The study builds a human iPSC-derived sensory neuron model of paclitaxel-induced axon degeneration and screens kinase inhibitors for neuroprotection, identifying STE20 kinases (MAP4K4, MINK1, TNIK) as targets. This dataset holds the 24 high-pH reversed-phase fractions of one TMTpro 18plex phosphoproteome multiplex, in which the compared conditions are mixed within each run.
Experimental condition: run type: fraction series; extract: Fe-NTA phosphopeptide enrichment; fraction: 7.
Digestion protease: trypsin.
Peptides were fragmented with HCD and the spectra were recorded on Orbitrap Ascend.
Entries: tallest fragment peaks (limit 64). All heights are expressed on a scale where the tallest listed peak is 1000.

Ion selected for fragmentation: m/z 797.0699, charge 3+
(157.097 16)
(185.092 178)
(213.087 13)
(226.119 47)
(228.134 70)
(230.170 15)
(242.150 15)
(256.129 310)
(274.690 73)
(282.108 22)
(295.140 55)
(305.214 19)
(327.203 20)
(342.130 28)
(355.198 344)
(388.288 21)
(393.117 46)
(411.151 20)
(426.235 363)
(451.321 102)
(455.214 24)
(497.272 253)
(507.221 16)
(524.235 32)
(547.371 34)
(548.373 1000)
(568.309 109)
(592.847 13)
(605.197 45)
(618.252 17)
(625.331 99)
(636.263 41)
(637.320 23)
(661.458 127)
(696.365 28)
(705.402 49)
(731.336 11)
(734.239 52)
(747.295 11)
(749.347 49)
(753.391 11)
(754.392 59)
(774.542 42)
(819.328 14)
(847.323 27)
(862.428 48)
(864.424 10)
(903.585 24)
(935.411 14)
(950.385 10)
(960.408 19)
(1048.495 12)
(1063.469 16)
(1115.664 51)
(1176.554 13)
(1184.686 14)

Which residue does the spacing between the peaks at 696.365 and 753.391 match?
The two peaks differ by 57.026; this matches glycine (G), residue mass 57.021.

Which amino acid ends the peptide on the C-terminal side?
Residue: lysine (K).

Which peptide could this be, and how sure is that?
(ac)-AAAVAAAGAGEPQS(ph)PDELLPK(tmtpro)
How sure: 99%

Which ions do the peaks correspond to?
a2	157.097
b2	185.092
PD internal	213.087
PQ internal	226.119
a3	228.134
AAV internal	242.150
b3	256.129
y2²⁺	274.690
whole tag	305.214
a4	327.203
PDE internal	342.130
b4	355.198
PQS(ph) internal	393.117
b5	426.235
y1	451.321
PDEL internal	455.214
b6	497.272
y2	548.373
b7	568.309
y8-H3PO4²⁺	592.847
PQS(ph)PD internal	605.197
b8	625.331
y3	661.458
b9	696.365
y10-H3PO4²⁺	705.402
PQS(ph)PDE internal	734.239
b10	753.391
y10²⁺	754.392
y4	774.542
b11-H2O	864.424
y5	903.585
y7	1115.664
y8-H3PO4	1184.686